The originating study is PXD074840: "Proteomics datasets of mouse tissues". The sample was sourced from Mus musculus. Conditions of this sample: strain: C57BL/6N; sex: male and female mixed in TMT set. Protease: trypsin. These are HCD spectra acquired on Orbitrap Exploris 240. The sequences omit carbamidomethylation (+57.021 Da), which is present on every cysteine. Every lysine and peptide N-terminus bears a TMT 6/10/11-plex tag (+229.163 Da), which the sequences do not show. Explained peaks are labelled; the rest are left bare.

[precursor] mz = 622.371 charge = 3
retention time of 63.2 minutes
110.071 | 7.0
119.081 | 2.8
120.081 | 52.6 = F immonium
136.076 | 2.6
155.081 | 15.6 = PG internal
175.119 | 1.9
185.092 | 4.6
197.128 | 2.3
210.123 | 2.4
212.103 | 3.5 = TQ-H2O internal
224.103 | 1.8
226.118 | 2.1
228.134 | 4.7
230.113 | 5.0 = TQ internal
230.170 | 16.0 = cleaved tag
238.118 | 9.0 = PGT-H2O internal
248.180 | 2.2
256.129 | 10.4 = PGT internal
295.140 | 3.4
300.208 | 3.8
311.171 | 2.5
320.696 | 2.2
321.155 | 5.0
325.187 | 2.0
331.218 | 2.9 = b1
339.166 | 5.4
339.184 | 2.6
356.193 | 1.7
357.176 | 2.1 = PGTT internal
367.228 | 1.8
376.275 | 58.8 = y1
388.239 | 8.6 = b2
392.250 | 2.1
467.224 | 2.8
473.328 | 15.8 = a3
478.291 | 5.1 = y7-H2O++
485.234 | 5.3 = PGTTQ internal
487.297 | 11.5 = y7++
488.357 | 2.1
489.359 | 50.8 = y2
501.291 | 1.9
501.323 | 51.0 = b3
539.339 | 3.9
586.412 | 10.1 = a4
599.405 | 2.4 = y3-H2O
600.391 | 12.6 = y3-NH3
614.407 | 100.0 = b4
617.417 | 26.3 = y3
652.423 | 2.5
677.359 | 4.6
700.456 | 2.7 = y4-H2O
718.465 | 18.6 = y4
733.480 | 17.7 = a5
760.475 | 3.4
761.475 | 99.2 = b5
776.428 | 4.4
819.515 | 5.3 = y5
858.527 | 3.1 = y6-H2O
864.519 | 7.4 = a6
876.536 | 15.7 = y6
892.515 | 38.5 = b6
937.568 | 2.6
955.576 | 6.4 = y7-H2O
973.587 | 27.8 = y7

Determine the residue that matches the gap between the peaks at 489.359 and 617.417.
Measured gap 128.058 versus residue mass 128.059: a match to glutamine (Q).

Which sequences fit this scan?
TGIIFMPGTTQLK, near certain, 99%

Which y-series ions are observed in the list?
y1, y2, y3, y4, y5, y6 and y7.

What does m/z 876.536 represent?
The peak at m/z 876.536 is y6: the last 6 residues (GTTQLK), charge 1+.

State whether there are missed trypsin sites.
Zero.

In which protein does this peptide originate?
Acyl-coenzyme A synthetase ACSM1, mitochondrial (Acsm1, Q91VA0), residues 130 to 142.